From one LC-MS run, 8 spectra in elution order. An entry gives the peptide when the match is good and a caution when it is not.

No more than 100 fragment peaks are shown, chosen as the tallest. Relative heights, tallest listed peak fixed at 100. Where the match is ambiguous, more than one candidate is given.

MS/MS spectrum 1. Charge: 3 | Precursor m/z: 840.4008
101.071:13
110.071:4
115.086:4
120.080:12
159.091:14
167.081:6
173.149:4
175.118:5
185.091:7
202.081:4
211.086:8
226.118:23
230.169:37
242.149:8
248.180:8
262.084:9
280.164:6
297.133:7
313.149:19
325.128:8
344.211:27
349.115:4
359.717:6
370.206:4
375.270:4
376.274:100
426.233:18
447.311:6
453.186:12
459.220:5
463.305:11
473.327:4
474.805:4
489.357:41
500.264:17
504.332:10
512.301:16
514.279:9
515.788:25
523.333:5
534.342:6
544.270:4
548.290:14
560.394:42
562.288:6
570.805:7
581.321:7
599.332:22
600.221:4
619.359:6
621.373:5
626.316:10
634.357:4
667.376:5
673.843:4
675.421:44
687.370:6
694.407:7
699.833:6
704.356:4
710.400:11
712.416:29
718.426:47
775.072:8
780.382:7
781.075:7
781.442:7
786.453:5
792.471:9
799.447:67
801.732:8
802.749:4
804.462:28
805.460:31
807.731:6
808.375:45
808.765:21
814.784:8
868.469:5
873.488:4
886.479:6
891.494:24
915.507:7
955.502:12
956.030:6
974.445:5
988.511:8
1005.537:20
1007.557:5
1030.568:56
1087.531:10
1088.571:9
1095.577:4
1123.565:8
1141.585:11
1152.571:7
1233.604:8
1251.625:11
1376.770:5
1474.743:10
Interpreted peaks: 376.274 = y(1); 489.357 = y(2); 560.394 = y(3); 675.421 = y(4); 804.462 = y(5); 891.494 = y(6); 1005.537 = y(7); 1152.571 = y(8); 344.211 = b(1); 512.301 = b(3); 599.332 = b(4); 712.416 = b(5); 799.447 = b(6); 886.479 = b(7); 786.453 = y(5)-H2O; 873.488 = y(6)-H2O; 988.511 = y(7)-NH3; 1088.571 = y(8)-CH4SO; 581.321 = b(4)-H2O; 694.407 = b(5)-H2O; 781.442 = b(6)-H2O; 868.469 = b(7)-H2O; 955.502 = b(8)-H3PO4; 1141.585 = b(9)-H3PO4; 807.731 = parent-H3PO4³⁺; 202.081 = int NS; 262.084 = int M(ox)N; 349.115 = int M(ox)NS; 101.071 = immonium Q; 159.091 = immonium W; 230.169 = cleaved tag
Plausible peptides:
  (tmt)-NPASLSSS(ph)WQM(ox)NSEDALK(tmt) 95%

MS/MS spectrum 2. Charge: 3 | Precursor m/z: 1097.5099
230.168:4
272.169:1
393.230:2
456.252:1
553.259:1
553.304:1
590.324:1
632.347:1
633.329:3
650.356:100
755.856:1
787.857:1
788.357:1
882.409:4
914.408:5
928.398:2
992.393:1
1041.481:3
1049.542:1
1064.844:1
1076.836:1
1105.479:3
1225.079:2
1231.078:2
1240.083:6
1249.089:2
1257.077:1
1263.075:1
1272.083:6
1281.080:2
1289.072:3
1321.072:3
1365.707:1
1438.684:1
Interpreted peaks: 272.169 = y(2); 456.252 = y(4); 553.304 = y(5); 650.356 = y(6); 1365.707 = y(13); 393.230 = b(1); 553.259 = b(2); 992.393 = b(5); 1105.479 = b(6); 787.857 = b(10)²⁺; 1321.072 = b(20)²⁺; 632.347 = y(6)-H2O; 633.329 = y(6)-NH3; 928.398 = b(5)-CH4SO; 1041.481 = b(6)-CH4SO; 914.408 = b(13)-H3PO4²⁺; 1272.083 = b(20)-H3PO4²⁺; 1064.844 = parent-H3PO4³⁺; 230.168 = cleaved tag; 788.357 = b(10)²⁺ M+1
Plausible peptides:
  (tmt)-YC(cam)M(ox)EYIPESRPSS(ph)PTAFALDPPPSPR 75%
  (tmt)-YC(cam)M(ox)EYIPESRPS(ph)SPTAFALDPPPSPR 10%
These differ only in where the modification sits.

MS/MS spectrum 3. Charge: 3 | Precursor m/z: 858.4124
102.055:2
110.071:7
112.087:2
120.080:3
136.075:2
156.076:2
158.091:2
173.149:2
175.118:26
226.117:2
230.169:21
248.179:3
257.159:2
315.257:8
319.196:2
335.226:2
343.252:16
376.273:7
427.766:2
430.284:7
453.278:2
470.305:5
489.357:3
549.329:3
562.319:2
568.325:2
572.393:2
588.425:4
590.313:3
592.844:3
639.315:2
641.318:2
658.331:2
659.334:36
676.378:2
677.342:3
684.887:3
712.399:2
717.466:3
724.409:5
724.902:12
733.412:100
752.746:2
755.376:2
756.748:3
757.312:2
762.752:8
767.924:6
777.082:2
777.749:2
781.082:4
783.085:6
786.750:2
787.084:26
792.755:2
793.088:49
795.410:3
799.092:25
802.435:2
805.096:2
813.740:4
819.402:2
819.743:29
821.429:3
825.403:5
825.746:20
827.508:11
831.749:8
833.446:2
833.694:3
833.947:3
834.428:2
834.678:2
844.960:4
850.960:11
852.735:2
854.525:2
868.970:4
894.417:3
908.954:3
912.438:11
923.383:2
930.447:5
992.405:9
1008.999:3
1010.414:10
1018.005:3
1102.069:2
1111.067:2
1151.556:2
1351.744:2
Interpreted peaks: 175.118 = y(1); 470.305 = y(4); 827.508 = y(7); 549.329 = y(10)²⁺; 592.844 = y(11)²⁺; 684.887 = y(13)²⁺; 733.412 = y(14)²⁺; 908.954 = y(17)²⁺; 343.252 = b(1); 430.284 = b(2); 590.313 = b(3); 757.312 = b(4); 158.091 = y(1)-NH3; 257.159 = y(2)-NH3; 453.278 = y(4)-NH3; 1351.744 = y(13)-NH3; 676.378 = y(13)-NH3²⁺; 724.409 = y(14)-H2O²⁺; 724.902 = y(14)-NH3²⁺; 767.924 = y(15)-H3PO4²⁺; 659.334 = b(4)-H3PO4; 923.383 = b(6)-H2O; 1010.414 = b(7)-H3PO4; 315.257 = a(1); 562.319 = a(3); 825.746 = parent-H3PO4³⁺; 852.735 = parent-NH3³⁺; 112.087 = immonium R-NH3; 120.080 = immonium F; 230.169 = cleaved tag
Plausible peptides:
  (tmt)-ISC(cam)S(ph)PSS(ph)PPSSGGRPLFPVVR 95%

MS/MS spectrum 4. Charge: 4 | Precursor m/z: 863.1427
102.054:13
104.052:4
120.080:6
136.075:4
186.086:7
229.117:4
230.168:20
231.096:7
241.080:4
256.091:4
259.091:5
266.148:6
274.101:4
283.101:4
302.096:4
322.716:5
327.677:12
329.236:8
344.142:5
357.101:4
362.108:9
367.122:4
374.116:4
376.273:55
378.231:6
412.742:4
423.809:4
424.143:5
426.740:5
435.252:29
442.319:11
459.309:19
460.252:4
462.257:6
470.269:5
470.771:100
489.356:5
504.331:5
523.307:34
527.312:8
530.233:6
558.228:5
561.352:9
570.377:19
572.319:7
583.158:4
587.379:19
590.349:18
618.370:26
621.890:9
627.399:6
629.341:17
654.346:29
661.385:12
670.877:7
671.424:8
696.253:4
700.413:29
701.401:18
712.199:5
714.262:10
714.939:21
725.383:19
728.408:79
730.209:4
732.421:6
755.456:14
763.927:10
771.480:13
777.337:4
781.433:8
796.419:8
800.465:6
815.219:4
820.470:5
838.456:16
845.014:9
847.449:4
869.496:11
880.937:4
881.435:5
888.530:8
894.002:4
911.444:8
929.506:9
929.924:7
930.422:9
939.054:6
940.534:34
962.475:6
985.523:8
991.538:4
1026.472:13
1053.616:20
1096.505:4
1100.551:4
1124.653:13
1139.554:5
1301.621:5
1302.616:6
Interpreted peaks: 376.273 = y(1); 523.307 = y(2); 654.346 = y(3); 327.677 = y(3)²⁺; 725.383 = y(4); 796.419 = y(5); 911.444 = y(6); 1026.472 = y(7); 1139.554 = y(8); 329.236 = b(1); 442.319 = b(2); 570.377 = b(3); 627.399 = b(4); 755.456 = b(5); 869.496 = b(6); 940.534 = b(7); 1053.616 = b(8); 1124.653 = b(9); 459.309 = y(2)-CH4SO; 590.349 = y(3)-CH4SO; 661.385 = y(4)-CH4SO; 732.421 = y(5)-CH4SO; 847.449 = y(6)-CH4SO; 962.475 = y(7)-CH4SO; 302.096 = int EDG; 344.142 = int LDD; 374.116 = int EED; 102.054 = immonium E; 104.052 = immonium M; 230.168 = cleaved tag
Plausible peptides:
  (tmt)-VLQGQNALATEEDGS(ph)DDEELDDAAMM(ox)K(tmt) 75%
  (tmt)-VLQGQNALAT(ph)EEDGSDDEELDDAAMM(ox)K(tmt) 20%
These differ only in where the modification sits.

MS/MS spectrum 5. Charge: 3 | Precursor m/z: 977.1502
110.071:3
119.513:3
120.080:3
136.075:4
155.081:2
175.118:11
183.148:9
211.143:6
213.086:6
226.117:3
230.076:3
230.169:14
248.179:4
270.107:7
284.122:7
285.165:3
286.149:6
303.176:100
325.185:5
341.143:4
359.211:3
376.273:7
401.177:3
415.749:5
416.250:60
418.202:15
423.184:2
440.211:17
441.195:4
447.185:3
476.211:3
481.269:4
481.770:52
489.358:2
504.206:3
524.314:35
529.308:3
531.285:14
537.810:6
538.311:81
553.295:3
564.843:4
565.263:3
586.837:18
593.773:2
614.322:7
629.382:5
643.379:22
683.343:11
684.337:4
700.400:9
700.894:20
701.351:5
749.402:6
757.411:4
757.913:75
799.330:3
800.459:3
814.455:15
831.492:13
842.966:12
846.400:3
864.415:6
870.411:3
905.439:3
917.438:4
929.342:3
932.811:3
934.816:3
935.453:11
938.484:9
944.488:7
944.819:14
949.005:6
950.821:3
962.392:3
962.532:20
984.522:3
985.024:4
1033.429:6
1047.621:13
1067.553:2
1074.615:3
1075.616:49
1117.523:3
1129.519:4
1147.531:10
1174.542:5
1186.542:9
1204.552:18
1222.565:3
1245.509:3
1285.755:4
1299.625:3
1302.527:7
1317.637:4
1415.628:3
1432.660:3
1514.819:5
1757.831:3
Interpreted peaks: 175.118 = y(1); 303.176 = y(2); 418.202 = y(3); 531.285 = y(4); 799.330 = y(6); 962.392 = y(7); 1033.429 = y(8); 1245.509 = y(10); 1302.527 = y(11); 359.211 = b(1); 831.492 = b(3); 416.250 = b(3)²⁺; 962.532 = b(4); 481.770 = b(4)²⁺; 1075.616 = b(5); 538.311 = b(5)²⁺; 586.837 = b(6)²⁺; 1285.755 = b(7); 643.379 = b(7)²⁺; 700.400 = b(8)²⁺; 1514.819 = b(9); 757.913 = b(9)²⁺; 814.455 = b(10)²⁺; 842.966 = b(11)²⁺; 949.005 = b(13)²⁺; 984.522 = b(14)²⁺; 285.165 = y(2)-H2O; 286.149 = y(2)-NH3; 401.177 = y(3)-NH3; 614.322 = y(5)-H3PO4; 701.351 = y(6)-H3PO4; 864.415 = y(7)-H3PO4; 935.453 = y(8)-H3PO4; 1147.531 = y(10)-H3PO4; 1204.552 = y(11)-H3PO4; 1317.637 = y(12)-H3PO4; 1432.660 = y(13)-H3PO4; 529.308 = b(5)-H2O²⁺; 749.402 = b(9)-NH3²⁺; 1047.621 = a(5); 944.488 = parent-H3PO4³⁺; 155.081 = int GP; 183.148 = int IP-CO; 211.143 = int IP; 213.086 = int PD; 230.076 = int ND; 270.107 = int GPD; 284.122 = int PDA; 325.185 = int PLN; 341.143 = int GPDA; 440.211 = int PLND; 447.185 = int PDAY; 553.295 = int PLNDI; 136.075 = immonium Y; 230.169 = cleaved tag; 944.819 = parent-H3PO4³⁺ M+1; 985.024 = b(14)²⁺ M+1
Plausible peptides:
  (tmt)-EK(tmt)DMIPLNDIGPDAYST(ph)IDQR 85%
  (tmt)-EK(tmt)DMIPLNDIGPDAYS(ph)TIDQR 15%
These differ only in where the modification sits.

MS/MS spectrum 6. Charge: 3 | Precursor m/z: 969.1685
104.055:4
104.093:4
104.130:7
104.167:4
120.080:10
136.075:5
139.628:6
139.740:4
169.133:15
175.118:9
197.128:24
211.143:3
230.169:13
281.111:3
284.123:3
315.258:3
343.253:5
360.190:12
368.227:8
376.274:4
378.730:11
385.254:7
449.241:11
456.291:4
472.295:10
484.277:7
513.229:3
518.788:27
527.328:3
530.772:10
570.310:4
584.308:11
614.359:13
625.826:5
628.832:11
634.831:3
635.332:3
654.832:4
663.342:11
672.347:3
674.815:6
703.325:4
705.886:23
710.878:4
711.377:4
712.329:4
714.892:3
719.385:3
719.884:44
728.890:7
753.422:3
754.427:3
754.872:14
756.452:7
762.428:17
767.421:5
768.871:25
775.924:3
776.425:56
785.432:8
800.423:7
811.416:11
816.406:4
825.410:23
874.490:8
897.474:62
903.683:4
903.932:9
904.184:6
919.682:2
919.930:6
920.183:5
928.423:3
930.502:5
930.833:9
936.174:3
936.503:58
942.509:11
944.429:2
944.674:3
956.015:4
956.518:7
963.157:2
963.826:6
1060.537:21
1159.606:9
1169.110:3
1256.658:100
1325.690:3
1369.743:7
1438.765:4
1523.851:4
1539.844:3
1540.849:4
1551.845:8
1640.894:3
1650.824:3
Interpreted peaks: 175.118 = y(1); 385.254 = y(3); 456.291 = y(4); 527.328 = y(5); 614.359 = y(6); 800.423 = y(8); 897.474 = y(9); 449.241 = y(9)²⁺; 1060.537 = y(10); 530.772 = y(10)²⁺; 1159.606 = y(11); 1256.658 = y(12); 628.832 = y(12)²⁺; 1369.743 = y(13); 1539.844 = y(15); 1640.894 = y(16); 343.253 = b(1); 472.295 = b(2); 756.452 = b(4); 378.730 = b(4)²⁺; 484.277 = b(6)²⁺; 712.329 = b(10)²⁺; 768.871 = b(11)²⁺; 825.410 = b(12)²⁺; 368.227 = y(3)-NH3; 518.788 = b(7)-H3PO4²⁺; 584.308 = b(8)-H3PO4²⁺; 634.831 = b(9)-H3PO4²⁺; 674.815 = b(9)-H2O²⁺; 663.342 = b(10)-H3PO4²⁺; 703.325 = b(10)-H2O²⁺; 1438.765 = b(11)-H3PO4; 719.884 = b(11)-H3PO4²⁺; 1551.845 = b(12)-H3PO4; 776.425 = b(12)-H3PO4²⁺; 816.406 = b(12)-H2O²⁺; 874.490 = b(14)-H3PO4²⁺; 956.015 = b(15)-H3PO4²⁺; 315.258 = a(1); 936.503 = parent-H3PO4³⁺; 963.157 = parent-H2O³⁺; 169.133 = int PV-CO; 197.128 = int PV; 211.143 = int IP; 284.123 = int PGE; 360.190 = int PVY; 513.229 = int PGESAA; 136.075 = immonium Y; 230.169 = cleaved tag; 635.332 = b(9)-H3PO4²⁺ M+1; 956.518 = b(15)-H3PO4²⁺ M+1; 1540.849 = y(15) M+1
Plausible peptides:
  (tmt)-LEQRPNS(ph)MTGLIPVYPGESAAPIR 99%

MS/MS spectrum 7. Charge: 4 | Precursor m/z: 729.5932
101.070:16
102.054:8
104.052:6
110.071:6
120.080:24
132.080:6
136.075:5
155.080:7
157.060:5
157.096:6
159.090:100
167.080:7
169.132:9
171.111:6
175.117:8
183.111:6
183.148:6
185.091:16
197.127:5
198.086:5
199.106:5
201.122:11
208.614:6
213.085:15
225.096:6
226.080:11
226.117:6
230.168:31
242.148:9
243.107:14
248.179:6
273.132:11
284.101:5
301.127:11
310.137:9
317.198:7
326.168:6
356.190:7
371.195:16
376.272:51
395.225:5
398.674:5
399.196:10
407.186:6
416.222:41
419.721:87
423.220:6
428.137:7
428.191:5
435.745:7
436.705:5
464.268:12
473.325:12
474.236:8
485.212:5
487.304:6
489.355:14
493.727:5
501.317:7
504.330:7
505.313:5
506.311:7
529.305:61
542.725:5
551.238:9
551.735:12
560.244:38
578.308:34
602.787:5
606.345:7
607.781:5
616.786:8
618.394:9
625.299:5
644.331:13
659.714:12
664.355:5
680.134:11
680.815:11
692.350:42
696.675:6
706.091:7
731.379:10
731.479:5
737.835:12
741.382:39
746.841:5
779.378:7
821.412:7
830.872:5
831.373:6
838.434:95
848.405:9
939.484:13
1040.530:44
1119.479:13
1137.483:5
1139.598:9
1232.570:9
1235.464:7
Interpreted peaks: 175.117 = y(1); 416.222 = y(4); 208.614 = y(4)²⁺; 529.305 = y(5); 644.331 = y(6); 741.382 = y(7); 371.195 = y(7)²⁺; 838.434 = y(8); 419.721 = y(8)²⁺; 939.484 = y(9); 1040.530 = y(10); 1139.598 = y(11); 317.198 = b(1); 464.268 = b(2); 578.308 = b(3); 692.350 = b(4); 779.378 = b(5); 1235.464 = b(9); 399.196 = y(4)-NH3; 821.412 = y(8)-NH3; 848.405 = b(6)-H3PO4; 1137.483 = b(9)-H3PO4; 664.355 = a(4); 155.080 = int PG; 171.111 = int TP-CO; 183.111 = int VT-H2O; 185.091 = int PD-CO; 199.106 = int TP; 201.122 = int VT; 213.085 = int PD; 242.148 = int LQ; 243.107 = int QN; 273.132 = int NW-CO; 301.127 = int NW; 310.137 = int PPD; 326.168 = int PDI; 356.190 = int LQN; 423.220 = int PPDI; 101.070 = immonium Q; 120.080 = immonium F; 159.090 = immonium W; 230.168 = cleaved tag
Plausible peptides:
  (tmt)-SFNNSS(ph)SSDLQNWVTTPPDIPGSR 45%
  (tmt)-SFNNSSS(ph)SDLQNWVTTPPDIPGSR 30%
  (tmt)-SFNNSSSS(ph)DLQNWVTTPPDIPGSR 20%
  (tmt)-SFNNS(ph)SSSDLQNWVTTPPDIPGSR 5%
These differ only in where the modification sits.

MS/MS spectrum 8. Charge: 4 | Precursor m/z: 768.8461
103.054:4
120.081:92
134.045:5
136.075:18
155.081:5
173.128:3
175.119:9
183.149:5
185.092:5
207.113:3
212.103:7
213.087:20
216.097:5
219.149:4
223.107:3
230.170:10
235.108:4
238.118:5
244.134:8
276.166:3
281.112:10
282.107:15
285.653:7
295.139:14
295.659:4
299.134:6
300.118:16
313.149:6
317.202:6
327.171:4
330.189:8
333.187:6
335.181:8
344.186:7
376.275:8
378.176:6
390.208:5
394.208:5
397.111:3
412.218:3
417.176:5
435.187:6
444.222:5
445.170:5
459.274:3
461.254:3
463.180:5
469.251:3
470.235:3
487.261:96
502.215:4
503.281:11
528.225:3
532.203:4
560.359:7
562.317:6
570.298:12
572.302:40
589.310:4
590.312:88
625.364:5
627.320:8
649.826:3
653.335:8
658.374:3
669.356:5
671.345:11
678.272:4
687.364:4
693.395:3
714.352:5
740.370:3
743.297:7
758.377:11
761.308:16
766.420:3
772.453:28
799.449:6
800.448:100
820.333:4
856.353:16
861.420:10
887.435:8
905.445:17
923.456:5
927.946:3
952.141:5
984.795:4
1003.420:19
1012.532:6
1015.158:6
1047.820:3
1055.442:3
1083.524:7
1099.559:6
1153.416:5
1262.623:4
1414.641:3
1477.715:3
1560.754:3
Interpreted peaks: 175.119 = y(1); 276.166 = y(2); 333.187 = y(3); 390.208 = y(4); 487.261 = y(5); 244.134 = y(5)²⁺; 856.353 = y(8); 1003.420 = y(9); 502.215 = y(9)²⁺; 1414.641 = y(14); 317.202 = b(1); 503.281 = b(2); 590.312 = b(3); 687.364 = b(4); 800.448 = b(5); 1012.532 = b(7); 1099.559 = b(8); 1262.623 = b(9); 1477.715 = b(11); 469.251 = y(5)-H2O; 470.235 = y(5)-NH3; 570.298 = y(6)-H3PO4; 285.653 = y(6)-H3PO4²⁺; 671.345 = y(7)-H3PO4; 758.377 = y(8)-H3PO4; 905.445 = y(9)-H3PO4; 572.302 = b(3)-H2O; 669.356 = b(4)-H2O; 1560.754 = b(12)-H3PO4; 562.317 = a(3); 772.453 = a(5); 155.081 = int PG; 185.092 = int SP; 207.113 = int FS-CO; 212.103 = int PGG; 213.087 = int PD; 216.097 = int SQ; 235.108 = int FS; 282.107 = int PDS-H2O; 300.118 = int PDS; 313.149 = int PGGT; 397.111 = int SQT(ph); 412.218 = int PGGTV; 463.180 = int PDSY; 678.272 = int PDSYSQ; 120.081 = immonium F; 136.075 = immonium Y; 230.170 = cleaved tag
Plausible peptides:
  (tmt)-SWSPLPDSYSQT(ph)PGGTVFSTT(ph)PGGTR 75%
  (tmt)-SWSPLPDSYSQTPGGT(ph)VFSTT(ph)PGGTR 15%
  (tmt)-SWSPLPDSYS(ph)QTPGGTVFSTT(ph)PGGTR 10%
These differ only in where the modification sits.

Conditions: This sample is of Danio rerio origin. Sample conditions: material: liver; extract: IMAC phosphopeptide enrichment; tmt mix: wild type and elovl6 knockout livers. Proteolysis was carried out with trypsin. Fragment spectra were generated by HCD and measured on Q Exactive Plus.